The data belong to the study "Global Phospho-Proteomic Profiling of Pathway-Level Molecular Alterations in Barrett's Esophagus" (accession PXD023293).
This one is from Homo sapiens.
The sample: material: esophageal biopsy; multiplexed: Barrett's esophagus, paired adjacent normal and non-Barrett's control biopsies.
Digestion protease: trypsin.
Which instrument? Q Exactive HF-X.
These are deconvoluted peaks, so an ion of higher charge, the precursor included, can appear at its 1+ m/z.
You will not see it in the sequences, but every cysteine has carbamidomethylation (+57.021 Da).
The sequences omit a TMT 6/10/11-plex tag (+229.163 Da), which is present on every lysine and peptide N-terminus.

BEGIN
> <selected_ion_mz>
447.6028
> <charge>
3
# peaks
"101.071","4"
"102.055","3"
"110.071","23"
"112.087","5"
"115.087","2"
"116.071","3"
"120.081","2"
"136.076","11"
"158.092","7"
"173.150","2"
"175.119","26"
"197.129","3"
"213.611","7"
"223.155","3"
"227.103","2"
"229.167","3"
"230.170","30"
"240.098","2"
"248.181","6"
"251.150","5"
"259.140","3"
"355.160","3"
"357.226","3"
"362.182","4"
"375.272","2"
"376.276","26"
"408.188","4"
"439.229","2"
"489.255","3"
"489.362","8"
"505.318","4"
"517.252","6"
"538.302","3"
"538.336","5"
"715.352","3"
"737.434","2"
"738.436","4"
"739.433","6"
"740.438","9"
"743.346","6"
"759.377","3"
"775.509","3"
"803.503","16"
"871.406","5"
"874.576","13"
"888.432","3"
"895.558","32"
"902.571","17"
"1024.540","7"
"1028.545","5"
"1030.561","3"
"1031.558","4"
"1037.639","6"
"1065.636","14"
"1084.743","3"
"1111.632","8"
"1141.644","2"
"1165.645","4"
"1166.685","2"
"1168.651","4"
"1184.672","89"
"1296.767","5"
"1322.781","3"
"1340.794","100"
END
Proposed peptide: SEKVYTR, near certain, 98%
Theoretical neutral mass: 1339.7865 Da; Mass error: +0.0 ppm; Bond coverage: 5 of 6; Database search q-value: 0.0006; Species: Homo sapiens
Peak annotations: 1340.794 [p], 895.558 [y5], 230.170 [intact tag], 175.119 [y1], 902.571 [b4], 803.503 [b3], 1065.636 [b5], 874.576 [a4], 136.076 [imm. Y], 158.092 [y1-NH3], 1037.639 [a5], 112.087 [imm. R-NH3], 259.140 [y2-NH3], 775.509 [a3], 538.302 [y4], 102.055 [imm. E], 1166.685 [b6], 439.229 [y3]